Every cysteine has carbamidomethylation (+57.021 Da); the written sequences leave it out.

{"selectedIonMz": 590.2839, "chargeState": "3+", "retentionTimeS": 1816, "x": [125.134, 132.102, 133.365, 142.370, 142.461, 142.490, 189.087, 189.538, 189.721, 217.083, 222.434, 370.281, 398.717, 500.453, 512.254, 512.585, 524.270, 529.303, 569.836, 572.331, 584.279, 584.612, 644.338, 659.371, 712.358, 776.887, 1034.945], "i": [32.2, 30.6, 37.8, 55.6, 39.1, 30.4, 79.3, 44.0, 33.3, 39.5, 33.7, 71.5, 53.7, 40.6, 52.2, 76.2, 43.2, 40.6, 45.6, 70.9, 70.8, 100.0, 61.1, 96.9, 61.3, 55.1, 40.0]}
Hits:
  SEEHNDK[+4.0251]EHSSDK[+4.0251]GR[+6.0201] 0.99
Chemical formula: C62[13C]6H99[2H]8N25O30; Monoisotopic mass: 1767.8319 Da; Precursor mass error: -1.2 ppm; Matched intensity: 52%; Bonds covered: 7 of 14; Protein: Arginine/serine-rich coiled-coil protein 2 (RSRC2, Q7L4I2); Protein's organism: Homo sapiens; Stretches of unproven order: S1-E2, H4-D6, K7-E8, S11-D12, K13-R15
Peak annotations: 370.281: y3 | 572.331: y5 | 659.371: y6 | 398.717: y7^2 | 529.303: y9^2 | 712.358: y12^2 | 776.887: y13^2 | 217.083: b2 | 189.087: a2 | 584.279: prec-H2O^3 | 584.612: prec-NH3^3

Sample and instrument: The biological material was derived from Homo sapiens. The sample: strain: HEK293T; material: cells; extract: FLAG pull-down of PP7-tagged RNA. Digestion of the proteins employed trypsin. Run on Orbitrap Fusion, fragmented with HCD.